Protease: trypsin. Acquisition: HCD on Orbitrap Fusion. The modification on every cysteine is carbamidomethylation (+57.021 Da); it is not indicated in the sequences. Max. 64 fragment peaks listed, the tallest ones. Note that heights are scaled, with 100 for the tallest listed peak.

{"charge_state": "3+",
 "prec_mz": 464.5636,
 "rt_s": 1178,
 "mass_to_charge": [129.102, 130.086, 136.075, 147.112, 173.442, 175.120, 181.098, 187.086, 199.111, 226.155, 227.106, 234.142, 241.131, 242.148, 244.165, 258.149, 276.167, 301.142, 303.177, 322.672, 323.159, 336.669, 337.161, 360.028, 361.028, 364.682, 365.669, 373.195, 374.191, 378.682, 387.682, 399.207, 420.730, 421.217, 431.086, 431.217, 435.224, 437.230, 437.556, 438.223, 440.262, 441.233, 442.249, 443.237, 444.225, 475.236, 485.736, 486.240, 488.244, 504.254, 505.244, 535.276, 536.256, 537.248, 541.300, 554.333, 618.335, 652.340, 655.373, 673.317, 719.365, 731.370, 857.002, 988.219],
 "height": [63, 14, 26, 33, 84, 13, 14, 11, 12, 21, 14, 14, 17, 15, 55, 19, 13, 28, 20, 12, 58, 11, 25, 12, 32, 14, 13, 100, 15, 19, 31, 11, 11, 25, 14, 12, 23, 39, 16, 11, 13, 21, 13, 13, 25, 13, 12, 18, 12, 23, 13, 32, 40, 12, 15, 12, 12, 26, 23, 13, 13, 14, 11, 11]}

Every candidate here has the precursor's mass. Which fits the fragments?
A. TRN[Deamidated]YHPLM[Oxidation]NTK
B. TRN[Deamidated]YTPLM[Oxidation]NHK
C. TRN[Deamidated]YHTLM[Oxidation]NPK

It's C: TRN[Deamidated]YHTLM[Oxidation]NPK. Matched ions (b and y): 5 for A, 2 for B and 10 for C.

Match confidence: 0.95
Peak assignments:
y1-H2O: 129.102
y2: 244.165
b4: 536.256
y1: 147.112
b6++: 387.682
Imm-Y: 136.075
b7++: 444.225
b5++: 337.161
b7-H2O++: 435.224
y2-H2O: 226.155
b6-H2O++: 378.682
b2-NH3: 241.131
y1-NH3: 130.086
y6: 719.365
y4: 505.244
b5: 673.317
y5: 618.335
y5-CH4SO: 554.333